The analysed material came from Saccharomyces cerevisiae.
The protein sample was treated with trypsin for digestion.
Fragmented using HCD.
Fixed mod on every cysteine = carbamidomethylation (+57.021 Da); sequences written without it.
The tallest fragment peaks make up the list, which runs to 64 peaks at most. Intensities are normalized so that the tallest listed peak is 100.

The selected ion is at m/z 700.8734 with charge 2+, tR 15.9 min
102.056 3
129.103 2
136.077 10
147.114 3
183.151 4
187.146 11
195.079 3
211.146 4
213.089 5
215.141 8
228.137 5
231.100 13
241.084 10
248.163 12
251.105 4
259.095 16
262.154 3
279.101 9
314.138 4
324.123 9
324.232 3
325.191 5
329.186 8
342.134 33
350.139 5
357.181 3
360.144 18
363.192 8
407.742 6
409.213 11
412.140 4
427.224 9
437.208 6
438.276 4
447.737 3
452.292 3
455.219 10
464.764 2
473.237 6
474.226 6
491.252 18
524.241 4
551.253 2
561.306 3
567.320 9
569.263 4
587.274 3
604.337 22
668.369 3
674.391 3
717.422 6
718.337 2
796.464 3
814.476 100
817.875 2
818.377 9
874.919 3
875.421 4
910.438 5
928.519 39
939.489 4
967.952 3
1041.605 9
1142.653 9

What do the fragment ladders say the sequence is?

The precursor's neutral mass is 1399.732 Da, given m/z 700.8734 and charge 2+.

y series read C-terminus first; origin at water plus a proton (19.018):
y1 147.114: +128.096 = K
y2 248.163: +101.049 = T
y3 363.192: +115.029 = D
y4 491.252: +128.060 = Q
y5 604.337: +113.085 = L/I
y6 717.422: +113.085 = L/I
y7 814.476: +97.054 = P
y8 928.519: +114.043 = N
y9 1041.605: +113.086 = L/I
y10 1142.653: +101.048 = T
Last y ion to whole peptide (MH+): 258.09 = maybe E + E

b series, N-terminal residue first, counted from a proton (1.007):
b2 259.095: +258.088 = maybe E + E
b3 360.144: +101.049 = T
b5 587.274: +227.130 = tentatively A + R, or L/I + N, or Q + V, order unknown

Sequence with mass gaps: [258.088 Da]TLNPLLQDTK. Read L as L or I.

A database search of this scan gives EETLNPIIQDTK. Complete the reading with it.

258.088: EE, 258.085 by calculation
The whole peptide comes to 1399.719 Da, against 1399.732 measured.

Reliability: firm
Annotated peaks:
y1: 147.11
y2: 248.16
y3: 363.19
y4: 491.25
y5: 604.34
y6: 717.42
y7: 814.48
y7^2+: 407.74
y8: 928.52
y8^2+: 464.76
y9: 1041.61
y10: 1142.65
b2: 259.10
b3: 360.14
b5: 587.27
y1-H2O: 129.10
y4-H2O: 473.24
y4-NH3: 474.23
y7-H2O: 796.46
b2-H2O: 241.08
b3-H2O: 342.13
b4-H2O: 455.22
b5-H2O: 569.26
a1: 102.06
a2: 231.10
PI-CO internal: 183.15
TL-CO internal: 187.15
PI internal: 211.15
TL internal: 215.14
LN internal: 228.14
PII internal: 324.23
LNP internal: 325.19
TLN internal: 329.19
IQD internal: 357.18
LNPI internal: 438.28
PIIQ internal: 452.29
PIIQD internal: 567.32
PIIQDT internal: 668.37